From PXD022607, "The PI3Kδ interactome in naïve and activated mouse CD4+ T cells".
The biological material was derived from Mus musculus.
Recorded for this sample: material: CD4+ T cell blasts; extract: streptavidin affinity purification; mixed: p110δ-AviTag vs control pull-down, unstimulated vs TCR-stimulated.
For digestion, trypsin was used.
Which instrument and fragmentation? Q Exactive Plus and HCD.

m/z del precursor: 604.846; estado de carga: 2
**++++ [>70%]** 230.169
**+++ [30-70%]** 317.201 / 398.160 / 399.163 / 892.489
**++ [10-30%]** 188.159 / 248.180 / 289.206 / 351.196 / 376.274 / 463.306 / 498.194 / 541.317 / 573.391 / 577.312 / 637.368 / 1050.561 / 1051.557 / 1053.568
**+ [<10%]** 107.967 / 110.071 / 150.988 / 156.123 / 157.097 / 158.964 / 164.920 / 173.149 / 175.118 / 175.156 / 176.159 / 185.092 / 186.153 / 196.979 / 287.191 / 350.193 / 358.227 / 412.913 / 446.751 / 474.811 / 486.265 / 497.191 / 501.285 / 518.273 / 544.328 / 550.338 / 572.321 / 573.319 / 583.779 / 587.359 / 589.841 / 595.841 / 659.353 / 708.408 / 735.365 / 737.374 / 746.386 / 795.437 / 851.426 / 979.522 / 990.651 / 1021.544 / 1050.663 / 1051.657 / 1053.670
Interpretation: [TMT6plex]-SPSASSSK[TMT6plex] 0.99
Molecular formula: C45[13C]8H91N11[15N]2O18
Monoisotopic mass: 1207.6814 Da
Intensity explained: 43%
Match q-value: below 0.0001
Species: Mus musculus
Measured neutral mass: 1207.677 Da
Order not shown by the fragments: none
Interpreted peaks:
376.27	y1
463.31	y2
550.34	y3
637.37	y4
708.41	y5
795.44	y6
892.49	y7
446.75	y7(2+)
317.20	b1
501.29	b3
572.32	b4
659.35	b5
746.39	b6
289.21	a1
544.33	a4
595.84	p-H2O(2+)
230.17	intact tag